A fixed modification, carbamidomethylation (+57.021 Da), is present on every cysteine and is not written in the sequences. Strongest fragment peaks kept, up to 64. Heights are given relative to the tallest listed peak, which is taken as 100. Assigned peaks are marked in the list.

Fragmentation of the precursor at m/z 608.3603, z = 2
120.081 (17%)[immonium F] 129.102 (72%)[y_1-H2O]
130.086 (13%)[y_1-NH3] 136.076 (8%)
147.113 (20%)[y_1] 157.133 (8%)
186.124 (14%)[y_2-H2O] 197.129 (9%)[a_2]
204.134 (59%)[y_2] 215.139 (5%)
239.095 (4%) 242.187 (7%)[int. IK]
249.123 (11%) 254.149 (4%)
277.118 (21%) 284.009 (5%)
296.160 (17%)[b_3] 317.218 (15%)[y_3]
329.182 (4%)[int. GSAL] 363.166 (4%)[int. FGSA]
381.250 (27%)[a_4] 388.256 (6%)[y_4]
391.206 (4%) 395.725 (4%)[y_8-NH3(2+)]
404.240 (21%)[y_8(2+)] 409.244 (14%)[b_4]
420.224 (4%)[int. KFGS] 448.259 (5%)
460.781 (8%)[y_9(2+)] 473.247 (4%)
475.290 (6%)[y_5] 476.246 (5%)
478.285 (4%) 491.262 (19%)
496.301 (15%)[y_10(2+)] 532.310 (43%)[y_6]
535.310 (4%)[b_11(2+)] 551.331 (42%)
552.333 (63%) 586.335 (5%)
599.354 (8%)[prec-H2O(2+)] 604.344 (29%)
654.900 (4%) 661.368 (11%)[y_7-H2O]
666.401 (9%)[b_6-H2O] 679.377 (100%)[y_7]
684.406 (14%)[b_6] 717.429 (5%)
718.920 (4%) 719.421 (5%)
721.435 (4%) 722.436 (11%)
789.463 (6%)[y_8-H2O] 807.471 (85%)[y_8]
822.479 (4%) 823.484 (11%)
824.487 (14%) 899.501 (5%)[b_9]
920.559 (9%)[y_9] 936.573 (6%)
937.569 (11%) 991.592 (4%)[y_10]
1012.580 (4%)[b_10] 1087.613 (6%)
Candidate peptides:
  (-17.03)-QIAIKFGSALGK (high)
Modified residues: cyclisation to pyroglutamate on the N-terminus; Formula: C57H94N14O15; Theoretical neutral mass: 1214.7023 Da; Precursor error: +3.1 ppm; Matched intensity: 67%; Backbone bonds with an ion: 10 of 11; Species: Homo sapiens; Residues the ladder does not order: Q1-I2

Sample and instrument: The sample analysed here came from Homo sapiens. Digestion enzyme: trypsin. The spectra were recorded with HCD fragmentation.